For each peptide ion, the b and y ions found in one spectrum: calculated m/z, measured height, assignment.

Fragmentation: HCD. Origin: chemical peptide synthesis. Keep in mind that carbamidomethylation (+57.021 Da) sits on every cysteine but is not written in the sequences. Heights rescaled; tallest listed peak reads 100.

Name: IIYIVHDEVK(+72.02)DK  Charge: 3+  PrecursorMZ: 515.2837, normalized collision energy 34
147.113	25	y(1)+
227.175	38	b(2)+
262.140	26	y(2)+
390.239	11	b(3)+
403.201	5	y(6)++
462.256	28	y(3)+
471.730	100	y(7)++
521.264	58	y(8)++
561.324	17	y(4)+
577.806	14	y(9)++
659.338	61	y(10)++
690.367	23	y(5)+
715.880	13	y(11)++
805.394	75	y(6)+
942.453	84	y(7)+
1041.521	58	y(8)+
1154.605	9	y(9)+

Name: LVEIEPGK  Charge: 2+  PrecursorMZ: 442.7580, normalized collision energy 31
147.113	12	y(1)+
204.134	5	y(2)+
213.160	31	b(2)+
272.160	3	y(5)++
301.187	100	y(3)+
342.202	8	b(3)+
386.216	2	y(7)++
430.230	10	y(4)+
455.286	1	b(4)+
543.314	14	y(5)+
672.356	68	y(6)+
771.425	14	y(7)+

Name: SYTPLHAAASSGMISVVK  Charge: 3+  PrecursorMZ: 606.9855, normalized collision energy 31
147.113	77	y(1)+
173.128	100	y(3)++
246.181	18	y(2)+
251.103	36	b(2)+
345.250	5	y(3)+
350.177	6	b(6)++
352.150	8	b(3)+
432.282	10	y(4)+
525.287	2	y(11)++
545.366	6	y(5)+
562.287	5	b(5)+
629.335	19	y(13)++
699.346	5	b(6)+
733.428	20	y(7)+
734.403	18	y(15)++
770.383	3	b(7)+
784.927	27	y(16)++
787.388	4	b(16)++
820.460	15	y(8)+
978.529	21	y(10)+
1049.566	29	y(11)+
1120.603	10	y(12)+

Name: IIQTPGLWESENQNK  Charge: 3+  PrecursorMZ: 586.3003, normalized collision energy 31
147.113	100	y(1)+
227.175	30	b(2)+
252.132	41	y(4)++
261.156	26	y(2)+
355.234	23	b(3)+
360.170	9	y(6)++
389.214	50	y(3)+
503.257	21	y(4)+
517.731	2	y(8)++
574.273	3	y(9)++
632.300	8	y(5)+
719.332	54	y(6)+
723.440	21	b(7)+
822.405	2	y(14)++
848.374	29	y(7)+
909.519	2	b(8)+
1034.454	32	y(8)+
1038.562	2	b(9)+
1147.538	2	y(9)+
1204.559	3	y(10)+
1254.636	2	b(11)+